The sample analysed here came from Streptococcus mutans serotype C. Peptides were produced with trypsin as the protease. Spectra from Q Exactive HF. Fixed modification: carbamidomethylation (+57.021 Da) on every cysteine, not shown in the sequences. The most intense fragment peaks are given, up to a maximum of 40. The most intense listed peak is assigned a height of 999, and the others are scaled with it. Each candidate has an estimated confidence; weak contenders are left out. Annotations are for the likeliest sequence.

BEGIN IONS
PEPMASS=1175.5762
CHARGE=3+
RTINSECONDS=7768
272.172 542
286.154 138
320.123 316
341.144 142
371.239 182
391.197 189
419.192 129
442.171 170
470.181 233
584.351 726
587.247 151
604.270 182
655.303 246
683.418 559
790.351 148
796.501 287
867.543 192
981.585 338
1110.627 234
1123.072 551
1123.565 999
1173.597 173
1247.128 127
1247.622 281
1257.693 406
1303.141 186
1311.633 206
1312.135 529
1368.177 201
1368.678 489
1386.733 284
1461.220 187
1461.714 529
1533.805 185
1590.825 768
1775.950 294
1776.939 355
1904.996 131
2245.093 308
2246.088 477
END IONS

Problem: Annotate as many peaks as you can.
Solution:
  1123.57 y21²⁺ isotope
  1590.83 y15
  584.35 y6
  683.42 y7
  1123.07 y21²⁺
  272.17 y2
  1461.71 y26²⁺ isotope
  1312.14 y24²⁺ isotope
  1368.68 y25²⁺ isotope
  2246.09 y21 isotope
  1257.69 y12
  1776.94 y17 isotope
  981.59 y10
  320.12 int. FGD
  2245.09 y21
  1775.95 y17
  796.50 y8
  1386.73 y13
  1247.62 y23²⁺ isotope
  655.30 int. PNEEGK
  1110.63 y11
  1311.63 y24²⁺
  1368.18 y25²⁺
  867.54 y9
  1461.22 y26²⁺
  1303.14 y24-NH3²⁺
  1533.81 y14
  371.24 y3
  604.27 b6
  1173.60 y22²⁺
  587.25 b6-NH3
  790.35 b7
  341.14 int. PNE
  286.15 int. VW
  1905.00 y18
  419.19 int. FGDV
  1247.13 y23²⁺

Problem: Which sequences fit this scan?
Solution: GQFGDVWIEFTPNEEGKGFEFENAIVGGVVPR
Posterior probability: 99%